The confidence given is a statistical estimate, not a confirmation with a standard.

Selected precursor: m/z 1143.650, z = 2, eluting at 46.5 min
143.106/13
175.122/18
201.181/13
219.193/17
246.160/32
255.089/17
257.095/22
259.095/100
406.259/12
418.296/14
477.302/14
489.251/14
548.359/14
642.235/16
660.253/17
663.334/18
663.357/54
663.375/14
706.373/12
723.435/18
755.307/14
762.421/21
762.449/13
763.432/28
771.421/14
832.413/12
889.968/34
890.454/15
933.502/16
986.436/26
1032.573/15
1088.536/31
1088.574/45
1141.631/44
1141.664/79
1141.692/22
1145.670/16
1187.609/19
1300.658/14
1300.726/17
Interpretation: (itraq8)-TAADVPGNVLLVTIEGADAR
Match confidence: 0.90
Competing matches: n/a
PTMs: an iTRAQ 8-plex tag on the N-terminus | Calculated mass: 2285.2534 Da | Bonds covered: 7 of 19 | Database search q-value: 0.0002 | Neutral mass: 2285.285 Da
Annotated peaks:
143.106/13 [?]
175.122/18 [y1]
201.181/13 [?]
219.193/17 [?]
246.160/32 [y2]
255.089/17 [?]
257.095/22 [?]
259.095/100 [?]
406.259/12 [b1]
418.296/14 [?]
477.302/14 [b2]
489.251/14 [?]
548.359/14 [?]
642.235/16 [?]
660.253/17 [?]
663.334/18 [?]
663.357/54 [b4]
663.375/14 [?]
706.373/12 [?]
723.435/18 [?]
755.307/14 [?]
762.421/21 [b5]
762.449/13 [?]
763.432/28 [?]
771.421/14 [?]
832.413/12 [y8]
889.968/34 [?]
890.454/15 [?]
933.502/16 [?]
986.436/26 [?]
1032.573/15 [?]
1088.536/31 [?]
1088.574/45 [?]
1141.631/44 [?]
1141.664/79 [?]
1141.692/22 [?]
1145.670/16 [?]
1187.609/19 [?]
1300.658/14 [?]
1300.726/17 [?]

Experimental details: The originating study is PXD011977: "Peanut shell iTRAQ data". Organism(s): Arachis hypogaea. Sample details: run type: fraction series; material: shell; extract: high-pH reversed-phase peptide fraction; itraq channels: mixed treatment conditions. For digestion, trypsin was used. These spectra were measured on TripleTOF 5600.